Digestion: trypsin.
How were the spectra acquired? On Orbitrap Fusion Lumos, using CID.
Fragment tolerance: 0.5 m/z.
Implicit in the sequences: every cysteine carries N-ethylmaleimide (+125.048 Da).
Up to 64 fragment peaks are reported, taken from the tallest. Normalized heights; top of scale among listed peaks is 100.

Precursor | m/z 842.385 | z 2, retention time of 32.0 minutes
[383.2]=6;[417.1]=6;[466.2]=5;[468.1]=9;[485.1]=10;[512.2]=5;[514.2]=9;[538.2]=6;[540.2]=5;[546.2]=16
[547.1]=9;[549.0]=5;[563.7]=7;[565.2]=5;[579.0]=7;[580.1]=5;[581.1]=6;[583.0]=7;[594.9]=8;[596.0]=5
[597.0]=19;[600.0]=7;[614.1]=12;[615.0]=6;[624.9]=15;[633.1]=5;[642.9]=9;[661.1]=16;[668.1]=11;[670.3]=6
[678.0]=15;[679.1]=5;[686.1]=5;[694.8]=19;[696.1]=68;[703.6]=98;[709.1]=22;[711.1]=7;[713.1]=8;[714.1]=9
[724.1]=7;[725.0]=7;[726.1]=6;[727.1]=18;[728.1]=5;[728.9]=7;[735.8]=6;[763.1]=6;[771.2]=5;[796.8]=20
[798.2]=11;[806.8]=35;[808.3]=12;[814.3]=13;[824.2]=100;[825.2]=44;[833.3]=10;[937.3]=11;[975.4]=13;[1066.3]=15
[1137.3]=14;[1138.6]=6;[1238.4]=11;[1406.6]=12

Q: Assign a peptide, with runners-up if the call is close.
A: YNPATADEIYEQNR 0.99

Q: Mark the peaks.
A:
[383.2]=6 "none";[417.1]=6 "y(3)";[466.2]=5 "none";[468.1]=9 "none";[485.1]=10 "none";[512.2]=5 "none";[514.2]=9 "none";[538.2]=6 "none";[540.2]=5 "none";[546.2]=16 "y(4)"
[547.1]=9 "b(5)";[549.0]=5 "none";[563.7]=7 "none";[565.2]=5 "none";[579.0]=7 "none";[580.1]=5 "none";[581.1]=6 "none";[583.0]=7 "none";[594.9]=8 "none";[596.0]=5 "none"
[597.0]=19 "none";[600.0]=7 "b(6)-H2O";[614.1]=12 "none";[615.0]=6 "none";[624.9]=15 "none";[633.1]=5 "none";[642.9]=9 "none";[661.1]=16 "none";[668.1]=11 "none";[670.3]=6 "none"
[678.0]=15 "none";[679.1]=5 "none";[686.1]=5 "none";[694.8]=19 "y(12)-H2O++";[696.1]=68 "none";[703.6]=98 "y(12)++";[709.1]=22 "y(5)";[711.1]=7 "none";[713.1]=8 "none";[714.1]=9 "none"
[724.1]=7 "none";[725.0]=7 "none";[726.1]=6 "none";[727.1]=18 "none";[728.1]=5 "none";[728.9]=7 "none";[735.8]=6 "none";[763.1]=6 "none";[771.2]=5 "none";[796.8]=20 "none"
[798.2]=11 "none";[806.8]=35 "none";[808.3]=12 "none";[814.3]=13 "none";[824.2]=100 "none";[825.2]=44 "none";[833.3]=10 "precursor-H2O++";[937.3]=11 "none";[975.4]=13 "b(9)";[1066.3]=15 "y(8)"
[1137.3]=14 "y(9)";[1138.6]=6 "none";[1238.4]=11 "y(10)";[1406.6]=12 "y(12)"

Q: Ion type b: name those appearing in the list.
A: b5 and b9.